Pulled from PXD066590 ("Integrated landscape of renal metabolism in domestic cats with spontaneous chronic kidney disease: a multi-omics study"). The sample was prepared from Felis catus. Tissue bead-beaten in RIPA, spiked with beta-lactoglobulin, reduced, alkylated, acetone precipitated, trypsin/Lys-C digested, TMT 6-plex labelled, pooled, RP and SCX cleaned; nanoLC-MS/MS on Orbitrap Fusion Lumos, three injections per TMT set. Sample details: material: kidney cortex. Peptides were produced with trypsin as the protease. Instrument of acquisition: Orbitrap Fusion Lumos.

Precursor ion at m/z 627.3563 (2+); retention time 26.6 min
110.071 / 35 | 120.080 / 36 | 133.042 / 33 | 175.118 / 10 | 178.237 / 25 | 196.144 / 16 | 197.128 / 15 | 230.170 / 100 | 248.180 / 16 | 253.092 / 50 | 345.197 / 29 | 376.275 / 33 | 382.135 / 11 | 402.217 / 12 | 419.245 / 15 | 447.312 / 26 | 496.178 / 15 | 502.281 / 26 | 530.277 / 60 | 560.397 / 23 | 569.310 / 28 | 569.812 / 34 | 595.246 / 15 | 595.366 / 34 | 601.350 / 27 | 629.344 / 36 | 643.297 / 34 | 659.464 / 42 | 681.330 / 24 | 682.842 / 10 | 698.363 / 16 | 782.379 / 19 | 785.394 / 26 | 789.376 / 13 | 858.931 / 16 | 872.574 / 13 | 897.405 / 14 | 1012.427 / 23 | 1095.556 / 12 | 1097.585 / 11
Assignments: 376.275 is y1 +K(+229.16) | 447.312 is y2 +A | 560.397 is y3 +I | 659.464 is y4 +V | 872.574 is y6 +NV | 253.092 is b2 +DH | 382.135 is b3 +E | 496.178 is b4 +N | 595.246 is b5 +V | 110.071 is H immonium | 230.170 is intact tag
Leading candidate: DHENVVIAK(+229.16)
Reliability: 0.99
Other contenders: none found
Modifications: a TMT 6/10/11-plex tag on K9
Chemical formula: C52[13C]4H93N14[15N]O17
Mass error: +0.2 ppm
Explained intensity: 35%
Bonds covered: 7 of 8
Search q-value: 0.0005
Observed mass: 1252.698 Da